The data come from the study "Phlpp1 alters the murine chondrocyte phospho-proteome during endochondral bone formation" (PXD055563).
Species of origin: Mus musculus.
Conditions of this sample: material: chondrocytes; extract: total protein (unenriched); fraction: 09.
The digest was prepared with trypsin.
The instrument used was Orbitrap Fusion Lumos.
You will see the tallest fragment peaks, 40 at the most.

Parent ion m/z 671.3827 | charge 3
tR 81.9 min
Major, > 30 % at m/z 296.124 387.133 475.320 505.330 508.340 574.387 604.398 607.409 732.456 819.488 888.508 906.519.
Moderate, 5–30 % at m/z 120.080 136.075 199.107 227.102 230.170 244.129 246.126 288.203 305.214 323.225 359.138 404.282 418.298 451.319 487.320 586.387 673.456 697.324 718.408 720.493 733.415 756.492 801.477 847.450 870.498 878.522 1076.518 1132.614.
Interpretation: [TMTpro]-LSVQSSPEC[Carbamidomethyl]IVGK[TMTpro] [99%]
Elemental formula: C75[13C]14H152N18[15N]4O27S
Calculated monoisotopic mass: 2011.1269 Da
Intensity explained: 67%
Cleavages seen: 11 of 12
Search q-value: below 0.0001
Protein: Coagulation factor XIII A chain (F13a1, Q8BH61)
Location: 145-157
Species: Mus musculus
Peak labels:
  199.11 internal PE-CO
  227.10 internal PE
  305.21 cleaved tag
  387.13 internal PEC[Carbamidomethyl]
  418.30 b1
  451.32 y1
  487.32 b2-H2O
  505.33 b2
  508.34 y2
  586.39 b3-H2O
  604.40 b3
  607.41 y3
  720.49 y4
  732.46 b4
  801.48 b5-H2O
  819.49 b5
  878.52 a6
  888.51 b6-H2O
  906.52 b6
  1132.61 b8